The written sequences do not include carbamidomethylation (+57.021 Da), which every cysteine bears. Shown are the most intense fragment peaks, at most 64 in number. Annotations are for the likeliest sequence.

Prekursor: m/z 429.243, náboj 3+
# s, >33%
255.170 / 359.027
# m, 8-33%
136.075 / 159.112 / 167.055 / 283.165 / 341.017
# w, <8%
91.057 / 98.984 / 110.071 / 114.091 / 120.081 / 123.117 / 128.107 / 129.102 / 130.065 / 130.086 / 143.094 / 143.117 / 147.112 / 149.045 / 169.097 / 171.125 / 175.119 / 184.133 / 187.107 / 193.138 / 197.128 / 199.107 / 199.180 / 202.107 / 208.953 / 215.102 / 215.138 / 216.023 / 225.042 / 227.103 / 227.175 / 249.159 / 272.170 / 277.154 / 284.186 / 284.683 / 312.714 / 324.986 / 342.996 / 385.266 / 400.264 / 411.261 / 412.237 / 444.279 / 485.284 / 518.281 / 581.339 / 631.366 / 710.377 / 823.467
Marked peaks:
147.112: y1
444.279: y4
581.339: y5
710.377: y6
823.467: y7
412.237: y7(2+)
187.107: b2
129.102: y1-18
130.086: y1-17
169.097: b2-18
159.112: a2
110.071: H immonium
136.075: Y immonium
Top hit: SVYLIEHPSLK
Posterior probability: 0.90
Modified residues: none | Formula: C60H96N14O17 | Source protein: Aspartoacylase (Aspa, Q8R3P0) | Protein positions: 152-162 | Organism: Mus musculus | Neutral mass: 1284.707 Da | Specificity: one end was not made by the enzyme | Order not shown by the fragments: S1-V2, Y3-L4, P8-L10

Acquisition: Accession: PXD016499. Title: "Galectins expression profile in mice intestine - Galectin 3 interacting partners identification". Organism: Mus musculus. Sample details: strain: C57BL/6; material: jejunum enterocytes. For digestion, trypsin was used. The fragments were produced by HCD.